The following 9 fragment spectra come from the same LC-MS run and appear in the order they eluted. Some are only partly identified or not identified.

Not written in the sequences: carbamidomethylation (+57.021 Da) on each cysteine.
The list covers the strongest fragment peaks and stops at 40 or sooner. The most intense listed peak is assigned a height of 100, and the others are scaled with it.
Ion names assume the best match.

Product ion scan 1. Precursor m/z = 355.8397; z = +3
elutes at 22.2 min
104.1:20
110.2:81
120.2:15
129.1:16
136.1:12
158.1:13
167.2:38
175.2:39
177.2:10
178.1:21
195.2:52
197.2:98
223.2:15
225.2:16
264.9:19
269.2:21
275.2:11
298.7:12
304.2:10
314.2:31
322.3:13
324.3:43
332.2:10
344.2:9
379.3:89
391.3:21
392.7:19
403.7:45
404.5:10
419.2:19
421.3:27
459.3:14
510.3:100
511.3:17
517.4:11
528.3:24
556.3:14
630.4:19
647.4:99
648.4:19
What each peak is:
mz,ion
104.1,imm(M)
110.2,imm(H)
120.2,imm(F)
158.1,y_1-NH3
175.2,y_1
197.2,a_2
225.2,b_2
304.2,y_2-H2O
322.3,y_2
324.3,y_5^2
344.2,b_6^2
379.3,y_3
392.7,y_6^2
419.2,b_4
421.3,y_7^2
510.3,y_4
511.3,y_4 isotope
556.3,b_5
647.4,y_5
648.4,y_5 isotope
Ranking:
  [Gln->pyro-Glu]-QLGHHMGFR, probability 0.99
Mass error: -0.1 ppm

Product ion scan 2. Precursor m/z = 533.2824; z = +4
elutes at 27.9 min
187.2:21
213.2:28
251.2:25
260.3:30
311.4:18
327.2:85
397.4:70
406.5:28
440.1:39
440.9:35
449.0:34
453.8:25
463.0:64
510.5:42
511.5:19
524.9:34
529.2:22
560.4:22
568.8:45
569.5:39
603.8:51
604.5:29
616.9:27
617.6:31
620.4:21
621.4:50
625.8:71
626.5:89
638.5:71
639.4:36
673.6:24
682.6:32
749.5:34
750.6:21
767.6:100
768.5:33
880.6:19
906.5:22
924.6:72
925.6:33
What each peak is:
mz,ion
260.3,y_2
397.4,y_3
406.5,b_7^2
463.0,b_8^2
510.5,y_4
529.2,precursor-H2O^4
568.8,b_10^2
603.8,y_10^2
616.9,b_11-H2O^2
620.4,y_15^3 or y_5-H2O
625.8,b_11^2
638.5,y_5
639.4,y_5 isotope
673.6,b_12-H2O^2
682.6,b_12^2
767.6,y_6
768.5,y_6 isotope
880.6,y_7
906.5,b_8-H2O
924.6,b_8
925.6,b_8 isotope
Ranking:
  SKGHYHTIPDNLEQLHLK, probability 0.99
Mass error: -0.6 ppm

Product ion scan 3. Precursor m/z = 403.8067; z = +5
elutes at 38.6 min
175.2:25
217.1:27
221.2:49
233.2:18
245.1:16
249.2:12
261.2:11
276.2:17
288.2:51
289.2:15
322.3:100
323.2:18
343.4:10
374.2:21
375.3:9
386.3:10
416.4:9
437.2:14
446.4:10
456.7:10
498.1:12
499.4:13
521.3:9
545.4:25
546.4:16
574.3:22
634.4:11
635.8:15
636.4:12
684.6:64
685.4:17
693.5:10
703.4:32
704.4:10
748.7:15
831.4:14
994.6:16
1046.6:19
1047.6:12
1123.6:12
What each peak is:
mz,ion
175.2,y_1
322.3,y_2
416.4,y_6^2
437.2,y_3
456.7,y_10^3
498.1,y_7^2
499.4,y_11^3
574.3,y_4
635.8,y_9^2
684.6,y_10^2
703.4,y_5
704.4,y_5 isotope
748.7,y_11^2
831.4,y_6
994.6,y_7
1123.6,y_8
Ranking:
  TGITFKPFEYKEHDFR, probability 0.99
Mass error: +1.1 ppm

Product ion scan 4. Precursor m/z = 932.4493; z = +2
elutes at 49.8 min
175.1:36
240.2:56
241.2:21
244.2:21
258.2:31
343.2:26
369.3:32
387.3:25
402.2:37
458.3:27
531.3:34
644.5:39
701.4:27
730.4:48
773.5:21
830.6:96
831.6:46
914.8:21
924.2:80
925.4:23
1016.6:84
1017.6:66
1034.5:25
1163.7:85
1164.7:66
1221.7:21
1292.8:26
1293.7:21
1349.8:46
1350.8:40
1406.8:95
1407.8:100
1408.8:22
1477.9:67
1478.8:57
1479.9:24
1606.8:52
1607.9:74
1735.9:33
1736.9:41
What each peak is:
mz,ion
175.1,y_1
240.2,b_2-H2O
258.2,b_2
369.3,b_3-H2O
387.3,b_3
402.2,y_3
458.3,b_4
531.3,y_4
644.5,y_5
701.4,b_7
773.5,y_6
830.6,y_7
831.6,y_7 isotope
1016.6,y_8
1017.6,y_8 isotope
1034.5,b_9
1163.7,y_9
1164.7,y_9 isotope
1292.8,y_10
1293.7,y_10 isotope
1349.8,y_11
1350.8,y_11 isotope
1406.8,y_12
1407.8,y_12 isotope
1477.9,y_13
1478.8,y_13 isotope
1606.8,y_14
1735.9,y_15
1736.9,y_15 isotope
Ranking:
  KEEAGGEFWGELEVQR, probability 0.99
Mass error: +2.2 ppm

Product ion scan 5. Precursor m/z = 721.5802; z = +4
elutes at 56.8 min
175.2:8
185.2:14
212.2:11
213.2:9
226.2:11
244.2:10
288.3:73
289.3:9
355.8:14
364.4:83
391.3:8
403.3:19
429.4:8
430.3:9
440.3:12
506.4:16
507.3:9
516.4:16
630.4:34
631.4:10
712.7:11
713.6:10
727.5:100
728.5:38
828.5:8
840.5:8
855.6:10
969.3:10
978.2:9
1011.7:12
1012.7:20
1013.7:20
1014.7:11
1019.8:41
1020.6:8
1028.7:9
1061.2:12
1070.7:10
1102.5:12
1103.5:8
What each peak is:
mz,ion
175.2,y_1
226.2,b_2-H2O
244.2,b_2
288.3,y_2
364.4,y_6^2
391.3,b_3
403.3,y_3
506.4,b_4
516.4,y_4
630.4,y_5
631.4,y_5 isotope
727.5,y_6
728.5,y_6 isotope
828.5,y_7
840.5,b_7
855.6,b_14^2
978.2,b_17^2
1013.7,y_18-H2O^2
1019.8,b_18-H2O^2
1028.7,b_18^2
1070.7,y_10-NH3 or b_19-NH3^2
1102.5,b_9
1103.5,b_9 isotope
Ranking:
  DKFDSCSFDLEVHESTGTTPNIDIR, probability 0.99
Mass error: -3.9 ppm

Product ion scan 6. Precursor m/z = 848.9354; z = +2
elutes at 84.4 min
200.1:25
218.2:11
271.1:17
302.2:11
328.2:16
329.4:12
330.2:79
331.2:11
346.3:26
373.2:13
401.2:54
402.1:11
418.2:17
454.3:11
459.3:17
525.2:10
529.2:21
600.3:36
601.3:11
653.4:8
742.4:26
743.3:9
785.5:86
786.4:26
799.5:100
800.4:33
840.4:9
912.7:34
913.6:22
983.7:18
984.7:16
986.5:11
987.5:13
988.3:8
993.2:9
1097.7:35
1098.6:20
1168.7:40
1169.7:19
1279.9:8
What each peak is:
mz,ion
200.1,y_2-H2O
218.2,y_2
302.2,a_3
328.2,y_3-H2O
330.2,b_3
346.3,y_3
373.2,a_4
401.2,b_4
402.1,b_4 isotope
459.3,y_4
529.2,b_5
600.3,b_6
601.3,b_6 isotope
742.4,y_6
743.3,y_6 isotope
785.5,b_8
786.4,b_8 isotope
799.5,y_7
800.4,y_7 isotope
912.7,y_8
913.6,y_8 isotope
983.7,y_9
1097.7,y_10
1098.6,y_10 isotope
1168.7,y_11
1169.7,y_11 isotope
Ranking:
  [Gln->pyro-Glu]-QFAAQANAIGPWIQAK, probability 0.90
Mass error: -10.0 ppm

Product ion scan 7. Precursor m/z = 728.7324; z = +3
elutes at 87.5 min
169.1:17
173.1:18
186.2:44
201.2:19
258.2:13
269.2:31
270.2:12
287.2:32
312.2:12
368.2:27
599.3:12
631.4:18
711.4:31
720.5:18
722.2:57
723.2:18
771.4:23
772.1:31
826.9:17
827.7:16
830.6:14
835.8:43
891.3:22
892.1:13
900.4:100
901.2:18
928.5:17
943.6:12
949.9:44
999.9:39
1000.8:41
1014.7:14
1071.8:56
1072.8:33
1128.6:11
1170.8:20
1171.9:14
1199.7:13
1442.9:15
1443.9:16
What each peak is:
mz,ion
258.2,y_5^2 or b_5^2
830.6,b_8
835.8,y_18^2 or b_18^2
928.5,y_9
999.9,y_10
Ranking:
  VVVCGESVGGAAVAAITQALVGR, probability 0.70

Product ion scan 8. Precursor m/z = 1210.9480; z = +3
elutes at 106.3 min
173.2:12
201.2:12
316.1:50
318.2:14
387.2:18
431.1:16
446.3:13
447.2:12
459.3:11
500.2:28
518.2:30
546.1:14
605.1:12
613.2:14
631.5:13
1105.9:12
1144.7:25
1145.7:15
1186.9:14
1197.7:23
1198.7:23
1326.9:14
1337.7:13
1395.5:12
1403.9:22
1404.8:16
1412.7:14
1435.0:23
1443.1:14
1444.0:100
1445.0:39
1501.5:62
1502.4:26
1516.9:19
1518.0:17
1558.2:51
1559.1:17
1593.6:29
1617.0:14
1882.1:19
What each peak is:
mz,ion
173.2,a_2 or y_3^2
201.2,b_2
316.1,b_3
446.3,y_4
500.2,b_5-H2O
518.2,b_5
631.5,b_6
1144.7,y_10
1145.7,y_10 isotope
1186.9,y_21^2 or b_22^2
1337.7,y_24^2
1403.9,y_13
1404.8,y_13 isotope
1516.9,y_14
1518.0,y_14 isotope
1593.6,b_29^2
Ranking:
  SLDMAIDPDSLTYTVQHQVLGSDQWTALVTGLR, probability 0.90
Mass error: +5.1 ppm

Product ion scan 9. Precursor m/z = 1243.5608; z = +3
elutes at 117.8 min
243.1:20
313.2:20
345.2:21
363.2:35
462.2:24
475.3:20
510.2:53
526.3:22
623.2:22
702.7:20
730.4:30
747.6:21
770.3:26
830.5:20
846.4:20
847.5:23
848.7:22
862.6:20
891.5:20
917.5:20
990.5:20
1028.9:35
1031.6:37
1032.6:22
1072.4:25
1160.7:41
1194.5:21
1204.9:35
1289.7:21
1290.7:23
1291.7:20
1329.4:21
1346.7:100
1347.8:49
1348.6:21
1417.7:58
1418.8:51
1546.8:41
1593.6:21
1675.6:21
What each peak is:
mz,ion
345.2,y_3-H2O
363.2,y_3
510.2,y_4
730.4,b_7-NH3
770.3,y_6
830.5,b_8-H2O
917.5,y_7
1031.6,y_8
1032.6,y_8 isotope
1160.7,y_9
1289.7,y_10
1346.7,y_11
1347.8,y_11 isotope
1417.7,y_12
1418.8,y_12 isotope
1546.8,y_13
Ranking:
  FMLNGALTIGTM[Oxidation]DGANVEMAEEAGEENFFIFGMR, probability 0.45
  FMLNGALTIGTMDGANVEM[Oxidation]AEEAGEENFFIFGMR, probability 0.40
The doubt is over which residue is modified.

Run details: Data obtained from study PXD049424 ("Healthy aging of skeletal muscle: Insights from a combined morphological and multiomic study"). The sample under study is from Homo sapiens. Protein cleavage by trypsin. Mass spectrometer: Orbitrap Fusion Lumos. Fragmentation method: HCD. MS2 resolution: low (0.5 m/z tolerance).